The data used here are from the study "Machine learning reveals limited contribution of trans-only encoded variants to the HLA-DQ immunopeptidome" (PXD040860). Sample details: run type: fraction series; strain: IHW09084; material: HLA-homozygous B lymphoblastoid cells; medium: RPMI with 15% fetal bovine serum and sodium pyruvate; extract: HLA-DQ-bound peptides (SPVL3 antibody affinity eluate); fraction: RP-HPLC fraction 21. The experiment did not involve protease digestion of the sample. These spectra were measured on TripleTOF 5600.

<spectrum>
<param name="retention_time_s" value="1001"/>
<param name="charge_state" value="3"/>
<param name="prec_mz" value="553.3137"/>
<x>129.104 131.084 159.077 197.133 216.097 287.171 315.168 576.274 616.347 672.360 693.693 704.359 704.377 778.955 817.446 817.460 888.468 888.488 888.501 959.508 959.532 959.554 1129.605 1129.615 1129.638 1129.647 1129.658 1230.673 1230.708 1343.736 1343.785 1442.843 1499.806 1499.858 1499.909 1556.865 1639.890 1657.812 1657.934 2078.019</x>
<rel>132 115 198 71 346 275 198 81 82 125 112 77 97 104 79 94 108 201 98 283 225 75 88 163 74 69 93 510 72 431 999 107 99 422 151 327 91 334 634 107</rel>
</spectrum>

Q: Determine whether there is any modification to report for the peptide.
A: Nope.

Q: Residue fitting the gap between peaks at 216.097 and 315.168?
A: The gap is 99.071, which matches valine (V), residue mass 99.068.

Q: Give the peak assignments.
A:
576.274,y5
704.377,y6
817.446,y7
888.488,y8
959.532,y9
1129.638,y11
1230.673,y12
1343.785,y13
1442.843,y14
1499.858,y15
1556.865,y16
778.955,y16++
159.077,b2
216.097,b3
315.168,b4
131.084,a2
287.171,a4
1657.934,p

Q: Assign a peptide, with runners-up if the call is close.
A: TGGVITGLAALKRQDSA
Match confidence: very strong